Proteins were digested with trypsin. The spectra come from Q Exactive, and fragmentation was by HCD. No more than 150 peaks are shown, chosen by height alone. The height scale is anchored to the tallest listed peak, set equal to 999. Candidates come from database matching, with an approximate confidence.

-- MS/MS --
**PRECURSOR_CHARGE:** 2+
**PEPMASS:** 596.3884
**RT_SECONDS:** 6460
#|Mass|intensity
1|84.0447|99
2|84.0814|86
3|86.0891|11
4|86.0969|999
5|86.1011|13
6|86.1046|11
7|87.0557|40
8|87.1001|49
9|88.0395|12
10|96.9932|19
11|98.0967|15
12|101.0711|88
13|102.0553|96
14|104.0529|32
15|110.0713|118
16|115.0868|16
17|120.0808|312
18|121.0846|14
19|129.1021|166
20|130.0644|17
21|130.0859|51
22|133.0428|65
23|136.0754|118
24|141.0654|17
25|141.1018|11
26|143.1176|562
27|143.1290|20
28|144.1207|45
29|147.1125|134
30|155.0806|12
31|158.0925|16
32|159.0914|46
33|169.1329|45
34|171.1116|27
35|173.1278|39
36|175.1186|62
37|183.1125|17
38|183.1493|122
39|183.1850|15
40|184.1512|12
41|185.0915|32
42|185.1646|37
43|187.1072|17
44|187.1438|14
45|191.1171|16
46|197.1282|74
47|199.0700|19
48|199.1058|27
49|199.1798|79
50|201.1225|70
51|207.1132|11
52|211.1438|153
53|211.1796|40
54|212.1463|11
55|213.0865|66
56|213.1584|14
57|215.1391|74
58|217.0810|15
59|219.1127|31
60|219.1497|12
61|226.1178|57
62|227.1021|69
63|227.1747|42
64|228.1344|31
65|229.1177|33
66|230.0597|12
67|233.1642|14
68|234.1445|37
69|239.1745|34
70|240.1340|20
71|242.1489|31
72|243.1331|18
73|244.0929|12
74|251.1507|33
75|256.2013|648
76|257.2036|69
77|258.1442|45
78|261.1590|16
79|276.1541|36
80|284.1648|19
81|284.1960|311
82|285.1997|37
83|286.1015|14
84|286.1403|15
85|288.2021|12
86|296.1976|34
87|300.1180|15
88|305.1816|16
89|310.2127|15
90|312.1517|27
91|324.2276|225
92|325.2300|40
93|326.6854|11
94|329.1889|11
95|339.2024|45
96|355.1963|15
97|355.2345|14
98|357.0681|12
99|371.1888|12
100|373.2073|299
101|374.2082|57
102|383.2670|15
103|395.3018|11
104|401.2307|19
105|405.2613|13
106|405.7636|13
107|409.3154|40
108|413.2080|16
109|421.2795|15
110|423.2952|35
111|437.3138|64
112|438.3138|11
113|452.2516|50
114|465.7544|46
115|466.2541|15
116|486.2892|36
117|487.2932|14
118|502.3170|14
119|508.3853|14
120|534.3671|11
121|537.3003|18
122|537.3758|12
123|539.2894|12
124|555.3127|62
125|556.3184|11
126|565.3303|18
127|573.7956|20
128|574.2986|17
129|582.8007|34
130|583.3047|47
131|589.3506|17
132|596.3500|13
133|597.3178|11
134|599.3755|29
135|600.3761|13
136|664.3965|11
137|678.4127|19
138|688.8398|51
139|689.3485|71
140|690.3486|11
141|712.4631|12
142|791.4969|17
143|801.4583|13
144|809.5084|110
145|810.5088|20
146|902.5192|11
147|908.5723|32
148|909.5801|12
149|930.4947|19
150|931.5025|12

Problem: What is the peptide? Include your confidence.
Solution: [Carbamidomethyl]-LLVPILLPEK (fairly confident, 85%)

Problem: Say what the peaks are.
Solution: E-H2O immonium at 84.0447; K-NH3 immonium at 84.0814; L/I immonium at 86.0969; E immonium at 102.0553; y1-H2O at 129.1021; y1-NH3 at 130.0859; a1 at 143.1176; a1 isotope at 144.1207; y1 at 147.1125; int(VP-CO) at 169.1329; b1 at 171.1116; int(PI-CO) at 183.1493; int(PI-CO) isotope at 184.1512; int(LV-CO) at 185.1646; int(VP) at 197.1282; int(PE-CO) at 199.1058; int(IL-CO) at 199.1798; int(PI) at 211.1438; int(PI) isotope at 212.1463; int(LV) at 213.1584; int(PE) at 227.1021; int(IL) at 227.1747; a2 at 256.2013; a2 isotope at 257.2036; y2-H2O at 258.1442; y2 at 276.1541; b2 at 284.1960; b2 isotope at 285.1997; int(LVP) at 310.2127; int(PIL) at 324.2276; int(PIL) isotope at 325.2300; y3-H2O at 355.1963; y3 at 373.2073; y3 isotope at 374.2082; b3 at 383.2670; y7++ at 405.2613; int(LVPI) at 423.2952; int(PILL) at 437.3138; int(PILL) isotope at 438.3138; y4 at 486.2892; y4 isotope at 487.2932; int(PILLP) at 534.3671; y5 at 599.3755; y5 isotope at 600.3761; y6 at 712.4631; y7-H2O at 791.4969; y7 at 809.5084; y7 isotope at 810.5088; y8 at 908.5723; y8 isotope at 909.5801